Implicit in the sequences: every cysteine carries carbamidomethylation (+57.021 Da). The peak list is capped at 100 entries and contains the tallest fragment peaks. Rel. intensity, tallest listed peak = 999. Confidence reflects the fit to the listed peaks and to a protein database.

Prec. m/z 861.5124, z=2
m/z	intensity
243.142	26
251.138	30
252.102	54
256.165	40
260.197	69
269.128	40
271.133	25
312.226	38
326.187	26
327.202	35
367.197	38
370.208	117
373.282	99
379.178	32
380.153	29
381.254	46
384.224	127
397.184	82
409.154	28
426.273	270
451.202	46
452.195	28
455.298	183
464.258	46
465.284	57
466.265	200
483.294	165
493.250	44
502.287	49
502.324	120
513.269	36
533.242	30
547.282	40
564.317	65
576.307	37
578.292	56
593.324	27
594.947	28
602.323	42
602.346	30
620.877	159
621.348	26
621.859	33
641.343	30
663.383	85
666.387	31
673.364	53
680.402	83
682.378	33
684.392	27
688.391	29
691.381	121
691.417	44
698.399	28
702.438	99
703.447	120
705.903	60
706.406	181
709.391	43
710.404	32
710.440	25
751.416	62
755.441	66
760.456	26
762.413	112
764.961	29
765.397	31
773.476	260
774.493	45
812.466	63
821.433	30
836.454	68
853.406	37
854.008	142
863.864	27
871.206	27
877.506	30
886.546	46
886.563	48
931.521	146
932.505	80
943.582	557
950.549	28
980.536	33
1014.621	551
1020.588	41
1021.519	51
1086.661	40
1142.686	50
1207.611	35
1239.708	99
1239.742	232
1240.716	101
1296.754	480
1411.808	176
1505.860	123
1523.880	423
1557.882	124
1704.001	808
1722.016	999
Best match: VVLNGPGAAGIASLELIK 99%
Mods: none
Bond coverage: 13 of 17
Protein: NADP-dependent malic enzyme (CCNA_03663, A0A0H3CFK2)
Position in protein: 200-217
Order not shown by the fragments: G7-A8, S13-L14, I17-K18
Peak annotations: y2 at 260.20, b3 at 312.23, int. VLN at 327.20, y3 at 373.28, int. VLNG at 384.22, b4 at 426.27, a5 at 455.30, b5-H2O at 465.28, b5-NH3 at 466.27, b5 at 483.29, y4 at 502.32, b8-NH3 at 691.38, y6 at 702.44, y15++ at 705.90, b9-NH3 at 762.41, y7 at 773.48, b10 at 836.45, y8 at 886.56, y9 at 943.58, y10 at 1014.62, b12 at 1020.59, y12 at 1142.69, y13 at 1239.74, y14 at 1296.75, y16-H2O at 1505.86, y16 at 1523.88, b17-H2O at 1557.88, parent at 1722.02

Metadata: The sample derives from Caulobacter vibrioides NA1000. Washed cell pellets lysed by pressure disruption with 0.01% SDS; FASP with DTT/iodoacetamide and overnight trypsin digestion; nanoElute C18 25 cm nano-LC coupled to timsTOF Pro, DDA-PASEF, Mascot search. Sample details: strain: NA1000; material: whole cells. The digest was prepared with trypsin. Tandem mass spectra were obtained on timsTOF Pro.